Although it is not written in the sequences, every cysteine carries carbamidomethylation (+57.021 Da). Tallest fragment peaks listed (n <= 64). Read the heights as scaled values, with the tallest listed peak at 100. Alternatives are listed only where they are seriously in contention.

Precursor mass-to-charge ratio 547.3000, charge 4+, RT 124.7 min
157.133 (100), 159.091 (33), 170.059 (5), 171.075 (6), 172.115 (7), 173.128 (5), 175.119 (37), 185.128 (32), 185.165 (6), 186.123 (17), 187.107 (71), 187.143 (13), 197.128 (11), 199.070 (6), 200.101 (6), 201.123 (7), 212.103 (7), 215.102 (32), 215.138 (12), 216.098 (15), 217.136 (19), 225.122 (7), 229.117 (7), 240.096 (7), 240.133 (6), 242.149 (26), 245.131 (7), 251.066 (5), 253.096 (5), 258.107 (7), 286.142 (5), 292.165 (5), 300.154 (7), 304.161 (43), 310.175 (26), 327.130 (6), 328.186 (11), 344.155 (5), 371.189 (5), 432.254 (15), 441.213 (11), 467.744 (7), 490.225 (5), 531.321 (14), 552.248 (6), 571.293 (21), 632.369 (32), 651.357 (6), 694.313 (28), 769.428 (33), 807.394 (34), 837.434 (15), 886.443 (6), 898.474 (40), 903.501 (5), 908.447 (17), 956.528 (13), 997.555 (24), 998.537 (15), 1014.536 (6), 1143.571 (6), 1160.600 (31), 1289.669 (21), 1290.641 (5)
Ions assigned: {"175.119": "y1 +R", "304.161": "y2 +E", "432.254": "y3 +K", "531.321": "y4 +V", "632.369": "y5 +T", "769.428": "y6 +H", "898.474": "y7 +E", "1160.600": "y9 +YV", "837.434": "y14^2", "185.128": "b2 +AL", "300.154": "b3 +D", "1143.571": "y9-17", "157.133": "a2", "173.128": "internal TV-28", "186.123": "internal GK", "187.107": "internal DV-28", "200.101": "internal QA", "201.123": "internal TV", "215.102": "internal DV", "229.117": "internal LD", "242.149": "internal IQ", "328.186": "internal LDV"}
Potential peptides:
#1 ALDVIQAGKEYVEHTVKER isolated at M+1 (0.90)
Modifications: none | Formula: C96H157N27O31 | Explained intensity: 56% | Bonds covered: 11 of 18 | Species: Homo sapiens | Order not fixed by the main ion series: A1-L2, V4-I5, Q6-E10, Y11-V12

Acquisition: Species: Homo sapiens. Sample details: material: colon mucosa biopsy (sigmoid); clinical group: ulcerative colitis (non-inflamed tissue); method: nanoLC C18, Q Exactive Plus, positive DDA, label-free. For digestion, trypsin was used. Fragment ions were generated by HCD.